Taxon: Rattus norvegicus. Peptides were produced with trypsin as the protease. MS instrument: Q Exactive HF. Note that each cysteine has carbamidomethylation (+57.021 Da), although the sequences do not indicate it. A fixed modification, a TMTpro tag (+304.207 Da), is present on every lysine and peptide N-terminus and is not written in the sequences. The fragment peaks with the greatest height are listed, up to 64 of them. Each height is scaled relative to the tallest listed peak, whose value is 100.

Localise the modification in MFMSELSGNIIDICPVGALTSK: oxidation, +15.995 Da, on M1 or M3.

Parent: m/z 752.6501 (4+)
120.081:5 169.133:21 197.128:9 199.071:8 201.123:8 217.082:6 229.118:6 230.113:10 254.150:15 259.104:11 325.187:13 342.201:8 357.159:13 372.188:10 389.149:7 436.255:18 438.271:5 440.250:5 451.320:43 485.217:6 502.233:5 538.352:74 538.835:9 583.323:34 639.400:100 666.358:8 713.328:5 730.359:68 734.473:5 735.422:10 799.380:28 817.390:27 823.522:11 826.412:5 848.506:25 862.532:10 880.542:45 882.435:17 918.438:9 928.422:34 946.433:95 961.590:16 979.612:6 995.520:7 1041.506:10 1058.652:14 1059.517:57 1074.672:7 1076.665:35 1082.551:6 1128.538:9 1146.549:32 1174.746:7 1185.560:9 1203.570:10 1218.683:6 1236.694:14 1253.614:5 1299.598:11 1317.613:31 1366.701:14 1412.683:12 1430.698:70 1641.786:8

b1 at 436.255 and b2 at 583.323 can be explained by M3 but not by M1. So it is M3: MFM(ox)SELSGNIIDICPVGALTSK.

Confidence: very high
Fragment ions: 120.081 -> immonium F, 169.133 -> int PV-CO, 197.128 -> int PV, 199.071 -> int SE-H2O, 201.123 -> int LS, 217.082 -> int SE, 229.118 -> int ID, 254.150 -> int PVG, 259.104 -> int SGN, 325.187 -> int PVGA, 342.201 -> int IID, 357.159 -> int CPV, 372.188 -> int LSGN, 389.149 -> int DIC, 436.255 -> b1, 438.271 -> int PVGAL, 451.320 -> y1, 502.233 -> int IDIC, 538.352 -> y2, 538.835 -> y8++, 583.323 -> b2, 639.400 -> y3, 666.358 -> b3-CH4SO, 730.359 -> b3, 734.473 -> y4-H2O, 799.380 -> b4-H2O, 817.390 -> b4, 823.522 -> y5, 862.532 -> y6-H2O, 880.542 -> y6, 882.435 -> b5-CH4SO, 918.438 -> a5, 928.422 -> b5-H2O, 946.433 -> b5, 979.612 -> y7, 995.520 -> b6-CH4SO, 1041.506 -> b6-H2O, 1058.652 -> y8-H2O, 1059.517 -> b6, 1076.665 -> y8, 1082.551 -> b7-CH4SO, 1128.538 -> b7-H2O, 1146.549 -> b7, 1185.560 -> b8-H2O, 1203.570 -> b8, 1218.683 -> y9-H2O, 1236.694 -> y9, 1253.614 -> b9-CH4SO, 1299.598 -> b9-H2O, 1317.613 -> b9, 1366.701 -> b10-CH4SO, 1412.683 -> b10-H2O, 1430.698 -> b10, 1641.786 -> b12-NH3